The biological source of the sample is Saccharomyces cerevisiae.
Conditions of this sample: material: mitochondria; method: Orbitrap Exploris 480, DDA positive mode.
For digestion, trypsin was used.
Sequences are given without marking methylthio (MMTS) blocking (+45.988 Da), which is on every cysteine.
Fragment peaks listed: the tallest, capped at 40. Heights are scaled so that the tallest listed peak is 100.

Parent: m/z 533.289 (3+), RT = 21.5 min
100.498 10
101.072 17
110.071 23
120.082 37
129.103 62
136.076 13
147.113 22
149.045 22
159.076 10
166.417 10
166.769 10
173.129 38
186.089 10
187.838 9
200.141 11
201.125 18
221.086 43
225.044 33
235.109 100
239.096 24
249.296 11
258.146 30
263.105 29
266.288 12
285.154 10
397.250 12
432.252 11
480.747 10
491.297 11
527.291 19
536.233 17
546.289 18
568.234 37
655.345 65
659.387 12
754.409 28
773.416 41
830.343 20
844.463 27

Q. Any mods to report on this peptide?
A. The answer is no.

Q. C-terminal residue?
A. Lysine (K).

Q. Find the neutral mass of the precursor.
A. By the relation M = (m/z − 1.00728) × 3, M is 1596.845 Da.

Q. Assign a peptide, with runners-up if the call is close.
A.
1. KPETAQVANINGIDK: very high, 99%

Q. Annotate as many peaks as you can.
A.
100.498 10 ?
101.072 17 Imm-Q
110.071 23 ?
120.082 37 ?
129.103 62 y1-H2O
136.076 13 ?
147.113 22 y1
149.045 22 ?
159.076 10 ?
166.417 10 ?
166.769 10 ?
173.129 38 ?
186.089 10 ?
187.838 9 ?
200.141 11 ?
201.125 18 ?
221.086 43 ?
225.044 33 ?
235.109 100 ?
239.096 24 ?
249.296 11 ?
258.146 30 ?
263.105 29 ?
266.288 12 ?
285.154 10 internal-VAN
397.250 12 ?
432.252 11 y4
480.747 10 ?
491.297 11 ?
527.291 19 b5
536.233 17 ?
546.289 18 y5
568.234 37 ?
655.345 65 b6
659.387 12 ?
754.409 28 b7
773.416 41 y7
830.343 20 ?
844.463 27 y8

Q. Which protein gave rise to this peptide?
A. Tricalbin-1 (TCB1, Q12466), residues 13 to 27.

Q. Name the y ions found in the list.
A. y1, y4, y5, y7 and y8.